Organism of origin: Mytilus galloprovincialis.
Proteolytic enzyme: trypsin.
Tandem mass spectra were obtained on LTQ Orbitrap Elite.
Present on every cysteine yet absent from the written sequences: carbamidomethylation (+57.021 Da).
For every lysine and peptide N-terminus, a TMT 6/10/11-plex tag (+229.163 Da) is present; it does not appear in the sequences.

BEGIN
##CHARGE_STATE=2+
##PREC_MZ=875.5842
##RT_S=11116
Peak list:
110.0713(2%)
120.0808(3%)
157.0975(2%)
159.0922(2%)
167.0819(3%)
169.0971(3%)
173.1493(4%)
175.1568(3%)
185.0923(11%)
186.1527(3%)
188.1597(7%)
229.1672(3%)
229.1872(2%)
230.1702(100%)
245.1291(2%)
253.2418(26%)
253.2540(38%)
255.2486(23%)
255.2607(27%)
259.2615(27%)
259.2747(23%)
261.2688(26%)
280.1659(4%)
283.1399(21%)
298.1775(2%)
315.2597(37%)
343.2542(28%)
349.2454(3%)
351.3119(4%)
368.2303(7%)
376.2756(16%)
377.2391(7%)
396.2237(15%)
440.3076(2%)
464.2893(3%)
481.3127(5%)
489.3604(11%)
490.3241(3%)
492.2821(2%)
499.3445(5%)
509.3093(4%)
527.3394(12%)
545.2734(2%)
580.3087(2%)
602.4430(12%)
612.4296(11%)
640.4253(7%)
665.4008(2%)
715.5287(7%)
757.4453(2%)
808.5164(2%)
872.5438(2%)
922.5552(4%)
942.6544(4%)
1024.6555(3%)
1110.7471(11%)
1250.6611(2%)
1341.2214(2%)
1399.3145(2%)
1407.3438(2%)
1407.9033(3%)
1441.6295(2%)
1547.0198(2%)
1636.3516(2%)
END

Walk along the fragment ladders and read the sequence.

Precursor neutral mass is 1749.154 Da (m/z 875.5842, charge state 2+).

Here is the y series, read from the C-terminus and starting from water plus a proton (19.018):
y1 376.2756: +357.2578 = K(+229.16)
y2 489.3604: +113.0848 = L/I
y3 602.4430: +113.0826 = L/I
y4 715.5287: +113.0857 = L/I
y6 942.6544: +227.1257 = maybe A + R, or L/I + N, or Q + V; order not shown
y8 1110.7471: +168.0927 = maybe A + P; order not shown
y 1407.9033: +297.1562 = residues left unassigned
MH+ - last y ion: 342.26 = L/I with the terminal +229.16

b series from the N-terminal end, starting value H+ (1.007):
b1 343.2542: +342.2469 = L/I with the terminal +229.16
b2 440.3076: +97.0534 = P
b3 527.3394: +87.0318 = S
b4 640.4253: +113.0859 = L/I
b6 808.5164: +168.0911 = maybe A + P; order not shown
b7 922.5552: +114.0388 = N

The complement of y 715.5287 lies 113.08 from b 922.5552: L/I

Partial sequence: LPSL[gap 168.0911]NLLLLK. Any L could be I.

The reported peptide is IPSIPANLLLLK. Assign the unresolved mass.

168.0911 = PA (calculated 168.090)
The whole peptide comes to 1749.153 Da, against 1749.154 measured.

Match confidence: 99%
Assignments:
* 230.1702 = tag ion
* 280.1659 = internal-PSI-H2O
* 283.1399 = internal-PAN
* 298.1775 = internal-PSI
* 315.2597 = a(1)
* 343.2542 = b(1)
* 376.2756 = y(1)
* 396.2237 = internal-IPAN
* 440.3076 = b(2)
* 489.3604 = y(2)
* 499.3445 = a(3)
* 509.3093 = internal-PANLL
* 527.3394 = b(3)
* 580.3087 = internal-PSIPAN
* 602.4430 = y(3)
* 612.4296 = a(4)
* 640.4253 = b(4)
* 715.5287 = y(4)
* 808.5164 = b(6)
* 922.5552 = b(7)
* 942.6544 = y(6)
* 1110.7471 = y(8)
* 1407.9033 = y(11)